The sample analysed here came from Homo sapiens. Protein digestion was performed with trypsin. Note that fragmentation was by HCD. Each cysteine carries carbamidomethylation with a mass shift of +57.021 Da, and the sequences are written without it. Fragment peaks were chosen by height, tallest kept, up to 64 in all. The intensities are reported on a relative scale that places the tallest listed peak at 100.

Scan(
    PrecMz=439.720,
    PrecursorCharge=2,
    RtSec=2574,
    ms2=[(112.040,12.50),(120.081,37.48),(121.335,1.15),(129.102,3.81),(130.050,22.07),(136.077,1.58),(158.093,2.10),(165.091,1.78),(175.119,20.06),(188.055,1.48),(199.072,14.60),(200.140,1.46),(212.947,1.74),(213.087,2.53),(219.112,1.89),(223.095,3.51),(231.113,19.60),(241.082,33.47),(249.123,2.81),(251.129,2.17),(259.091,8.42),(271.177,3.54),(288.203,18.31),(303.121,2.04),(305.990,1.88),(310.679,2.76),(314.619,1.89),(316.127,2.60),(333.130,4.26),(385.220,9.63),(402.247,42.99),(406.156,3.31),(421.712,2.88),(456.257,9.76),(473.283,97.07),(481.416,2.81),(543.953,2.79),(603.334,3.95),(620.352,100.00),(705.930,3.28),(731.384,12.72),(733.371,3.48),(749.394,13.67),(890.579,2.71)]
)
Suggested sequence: (ac)-SEFANLR, probability 90%
Elemental formula: C38H59N11O13
Monoisotopic mass: 877.4294 Da
Intensity explained: 80%
Source protein: Coiled-coil domain-containing protein 90B, mitochondrial (CCDC90B, Q9GZT6)
Protein's organism: Homo sapiens
Order not fixed by the main ion series: none
Peaks accounted for:
ion	m/z
y5	620.352
y4	473.283
y3	402.247
immonium F	120.081
b2-18	241.082
b1	130.050
y1	175.119
y2	288.203
y6	749.394
y6-18	731.384
y4-17	456.257
y3-17	385.220
b2	259.091
y2-17	271.177
y5^2	310.679
y1-17	158.093
internal-FA	219.112